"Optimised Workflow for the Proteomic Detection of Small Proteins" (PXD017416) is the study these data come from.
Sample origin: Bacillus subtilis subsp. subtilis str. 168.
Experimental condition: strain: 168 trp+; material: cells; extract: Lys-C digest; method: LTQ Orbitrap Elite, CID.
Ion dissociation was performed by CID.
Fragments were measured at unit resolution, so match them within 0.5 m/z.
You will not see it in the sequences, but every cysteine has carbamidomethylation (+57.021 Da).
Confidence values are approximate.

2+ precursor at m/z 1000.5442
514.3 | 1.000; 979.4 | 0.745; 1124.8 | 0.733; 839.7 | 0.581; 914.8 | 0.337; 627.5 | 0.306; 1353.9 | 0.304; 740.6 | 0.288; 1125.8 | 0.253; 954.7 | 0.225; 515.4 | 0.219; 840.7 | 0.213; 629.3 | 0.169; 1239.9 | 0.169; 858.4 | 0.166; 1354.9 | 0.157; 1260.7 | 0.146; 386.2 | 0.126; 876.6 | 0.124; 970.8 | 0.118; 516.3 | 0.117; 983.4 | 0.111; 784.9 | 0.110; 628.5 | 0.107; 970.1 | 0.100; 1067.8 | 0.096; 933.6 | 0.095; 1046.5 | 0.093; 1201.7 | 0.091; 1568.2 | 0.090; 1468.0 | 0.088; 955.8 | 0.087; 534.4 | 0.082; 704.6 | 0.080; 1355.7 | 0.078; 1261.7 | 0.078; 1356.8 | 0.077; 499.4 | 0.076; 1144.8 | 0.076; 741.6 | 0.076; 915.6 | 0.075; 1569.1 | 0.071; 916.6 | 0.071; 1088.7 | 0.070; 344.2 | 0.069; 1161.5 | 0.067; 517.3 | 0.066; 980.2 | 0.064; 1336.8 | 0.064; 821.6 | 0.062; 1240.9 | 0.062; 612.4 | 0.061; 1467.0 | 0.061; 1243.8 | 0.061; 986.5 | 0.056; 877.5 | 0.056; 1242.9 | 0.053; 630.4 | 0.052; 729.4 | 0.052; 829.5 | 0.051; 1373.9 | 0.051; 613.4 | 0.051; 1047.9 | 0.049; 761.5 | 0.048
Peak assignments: 514.3 is y5; 627.5 is y6; 740.6 is y7; 839.7 is y8; 954.7 is y9; 1067.8 is y10; 1124.8 is y11; 1239.9 is y12; 1353.9 is y13; 1467.0 is y14; 784.9 is y15(2+); 914.8 is y17(2+); 534.4 is b4; 761.5 is b6; 876.6 is b7; 933.6 is b8; 1046.5 is b9; 1260.7 is b11; 1373.9 is b12; 1336.8 is y13-NH3; 629.3 is b5-H2O; 1243.8 is b11-NH3; 858.4 is y16(2+) or b7-H2O; 515.4 is y5+i; 628.5 is y6+i; 741.6 is y7+i; 840.7 is y8+i; 877.5 is b7+i; 955.8 is y9+i; 1125.8 is y11+i; 1240.9 is y12+i; 1261.7 is b11+i; 1354.9 is y13+i
Proposed peptide: (carb)-ELFTLNDGLDVLIPRGGK
Match probability: 0.85
Also possible: something else, probability 0.15
Modifications: carbamylation on the N-terminus
Precursor error: +0.0 ppm
Explained intensity: 69%
Backbone bonds with an ion: 12 of 17
Source protein: Gamma-glutamyl phosphate reductase (proA, P39821)
Organism: Bacillus subtilis